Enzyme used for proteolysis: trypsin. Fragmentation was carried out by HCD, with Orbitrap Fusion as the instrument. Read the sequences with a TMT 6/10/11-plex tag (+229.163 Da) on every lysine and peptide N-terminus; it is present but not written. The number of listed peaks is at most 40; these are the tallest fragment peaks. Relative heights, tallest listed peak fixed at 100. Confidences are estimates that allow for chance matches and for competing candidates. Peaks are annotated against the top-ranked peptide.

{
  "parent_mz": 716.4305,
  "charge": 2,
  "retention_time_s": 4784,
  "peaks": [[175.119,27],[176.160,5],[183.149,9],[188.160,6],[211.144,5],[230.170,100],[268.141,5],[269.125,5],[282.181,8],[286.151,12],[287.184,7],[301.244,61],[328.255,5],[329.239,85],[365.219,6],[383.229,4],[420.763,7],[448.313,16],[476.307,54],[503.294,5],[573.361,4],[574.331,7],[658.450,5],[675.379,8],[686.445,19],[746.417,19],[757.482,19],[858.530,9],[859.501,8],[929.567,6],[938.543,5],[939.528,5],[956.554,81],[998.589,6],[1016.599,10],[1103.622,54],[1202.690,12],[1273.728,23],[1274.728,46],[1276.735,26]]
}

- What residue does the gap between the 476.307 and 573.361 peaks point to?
  A gap of 97.054 fits proline (P), residue mass 97.053.

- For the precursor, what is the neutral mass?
  Applying (m/z − 1.00728) × 2 yields 1430.846 Da.

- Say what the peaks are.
    175.12 y(1)
  183.15 int. PI-CO
  211.14 int. PI
  230.17 tag ion
  282.18 int. PIA
  286.15 y(2)-NH3
  301.24 a(1)
  329.24 b(1)
  383.23 int. PIAT
  448.31 a(2)
  476.31 b(2)
  503.29 y(4)
  573.36 b(3)
  574.33 y(5)
  658.45 a(4)
  675.38 y(6)
  686.45 b(4)
  746.42 y(7)
  757.48 b(5)
  858.53 b(6)
  859.50 y(8)
  929.57 b(7)
  938.54 y(9)-H2O
  939.53 y(9)-NH3
  956.55 y(9)
  998.59 b(8)-H2O
  1016.60 b(8)
  1103.62 y(10)

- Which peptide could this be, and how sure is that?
  1. VFPIATASLQR (99%)

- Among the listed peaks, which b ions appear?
  b1, b2, b3, b4, b5, b6, b7 and b8.

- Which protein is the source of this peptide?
  RE09889p (hoe1, Q8IGX6), residues 211 to 221.

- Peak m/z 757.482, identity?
  That's b(5) at m/z 757.482, in other words the first 5 residues (VFPIA), charge 1+.